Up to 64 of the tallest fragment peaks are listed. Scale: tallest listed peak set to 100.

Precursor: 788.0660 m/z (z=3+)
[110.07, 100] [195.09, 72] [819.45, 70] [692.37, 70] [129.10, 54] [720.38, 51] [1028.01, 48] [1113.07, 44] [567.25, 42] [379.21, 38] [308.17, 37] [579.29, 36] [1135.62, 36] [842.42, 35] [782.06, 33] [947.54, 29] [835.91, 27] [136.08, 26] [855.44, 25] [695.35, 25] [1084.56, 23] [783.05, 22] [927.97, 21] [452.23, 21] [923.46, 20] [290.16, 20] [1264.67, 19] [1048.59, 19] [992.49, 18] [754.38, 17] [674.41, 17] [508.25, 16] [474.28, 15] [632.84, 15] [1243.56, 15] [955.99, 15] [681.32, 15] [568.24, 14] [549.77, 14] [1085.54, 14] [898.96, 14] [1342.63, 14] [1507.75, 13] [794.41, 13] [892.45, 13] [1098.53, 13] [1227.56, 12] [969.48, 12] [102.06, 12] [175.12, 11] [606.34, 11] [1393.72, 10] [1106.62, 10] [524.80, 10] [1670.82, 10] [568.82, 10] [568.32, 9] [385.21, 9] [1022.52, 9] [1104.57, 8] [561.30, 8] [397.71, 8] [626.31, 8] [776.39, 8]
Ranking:
#1 HGIAEAIYNEESTKVNNIGFR, 0.99
PTMs: none
Formula: C103H160N30O34
Calculated monoisotopic mass: 2361.1713 Da
Cleavages seen: 18 of 20
Species: Cellulophaga lytica
Precursor neutral mass: 2361.176 Da
Order not shown by the fragments: N17-I18, G19-F20
What each peak is: y1 = 175.12, y5 = 606.34, y6 = 720.38, y7 = 819.45, y8 = 947.54, y8^2+ = 474.28, y9 = 1048.59, y9^2+ = 524.80, y10 = 1135.62, y11 = 1264.67, y11^2+ = 632.84, y12 = 1393.72, y13 = 1507.75, y13^2+ = 754.38, y14 = 1670.82, y14^2+ = 835.91, y15^2+ = 892.45, y16^2+ = 927.97, y18^2+ = 1028.01, y19^2+ = 1084.56, y20^2+ = 1113.07, b2 = 195.09, b3 = 308.17, b4 = 379.21, b5 = 508.25, b6 = 579.29, b7 = 692.37, b8 = 855.44, b9 = 969.48, b10 = 1098.53, b10^2+ = 549.77, b11 = 1227.56, b18^2+ = 992.49, b3-H2O = 290.16, b20-H2O^2+ = 1085.54, precursor-H2O^3+ = 782.06, internal-IAEA = 385.21, imm. E = 102.06, imm. H = 110.07, imm. Y = 136.08

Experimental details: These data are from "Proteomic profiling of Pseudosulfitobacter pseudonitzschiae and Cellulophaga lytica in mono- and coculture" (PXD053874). The study's record names Cellulophaga lytica and Pseudosulfitobacter pseudonitzschiae. Sample conditions: material: cells from agar colonies; medium: RMAR agar (1.2% agar). The digestion used trypsin. Tandem mass spectra were obtained on Orbitrap Exploris 480 by means of HCD fragmentation.